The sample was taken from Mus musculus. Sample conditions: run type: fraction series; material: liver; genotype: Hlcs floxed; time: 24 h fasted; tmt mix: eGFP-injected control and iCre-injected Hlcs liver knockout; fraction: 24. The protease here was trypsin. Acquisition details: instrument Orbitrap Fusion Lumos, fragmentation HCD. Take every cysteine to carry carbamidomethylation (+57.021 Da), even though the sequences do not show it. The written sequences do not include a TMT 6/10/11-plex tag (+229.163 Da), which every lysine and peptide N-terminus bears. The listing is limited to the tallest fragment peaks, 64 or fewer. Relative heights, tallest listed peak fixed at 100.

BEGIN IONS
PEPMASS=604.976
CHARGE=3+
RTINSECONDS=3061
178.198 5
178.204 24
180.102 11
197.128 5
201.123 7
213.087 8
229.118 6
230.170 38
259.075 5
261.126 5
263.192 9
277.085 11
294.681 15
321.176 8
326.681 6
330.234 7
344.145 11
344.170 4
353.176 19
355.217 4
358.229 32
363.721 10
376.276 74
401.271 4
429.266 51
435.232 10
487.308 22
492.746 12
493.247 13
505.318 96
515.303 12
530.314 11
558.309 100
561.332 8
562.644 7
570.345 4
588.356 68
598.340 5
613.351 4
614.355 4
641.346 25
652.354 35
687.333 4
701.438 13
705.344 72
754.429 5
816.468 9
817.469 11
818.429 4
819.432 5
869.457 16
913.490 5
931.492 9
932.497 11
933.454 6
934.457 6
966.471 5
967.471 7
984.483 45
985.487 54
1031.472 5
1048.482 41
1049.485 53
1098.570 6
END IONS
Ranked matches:
1. QAEM(ox)LDDLM(ox)EK (0.99)
Chemical formula: C70[13C]8H131N15[15N]2O27S2; Calculated mass: 1811.9051 Da; Matched intensity: 80%; Cleavages seen: 10 of 10; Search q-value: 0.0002; Protein's organism: Mus musculus; Neutral mass: 1811.906 Da; Order not fixed by the main ion series: none
Matched peaks: internal LD-CO = 201.123, internal LD = 229.118, tag ion = 230.170, internal EM(ox)-H2O = 259.075, internal M(ox)L = 261.126, internal EM(ox) = 277.085, y3-CH4SO++ = 294.681, y3++ = 326.681, a1+ = 330.234, internal LDD = 344.145, b1+ = 358.229, y1+ = 376.276, a2+ = 401.271, b2+ = 429.266, y2-H2O+ = 487.308, y2+ = 505.318, a3+ = 530.314, b3+ = 558.309, y3-CH4SO+ = 588.356, b4-CH4SO+ = 641.346, y3+ = 652.354, b4-H2O+ = 687.333, y4-CH4SO+ = 701.438, b4+ = 705.344, b5-CH4SO+ = 754.429, y5-CH4SO+ = 816.468, b5+ = 818.429, b6-CH4SO+ = 869.457, y6-CH4SO+ = 931.492, b6+ = 933.454, b6+ isotope = 934.457, b7-CH4SO+ = 984.483, b7-CH4SO+ isotope = 985.487, b7+ = 1048.482, b7+ isotope = 1049.485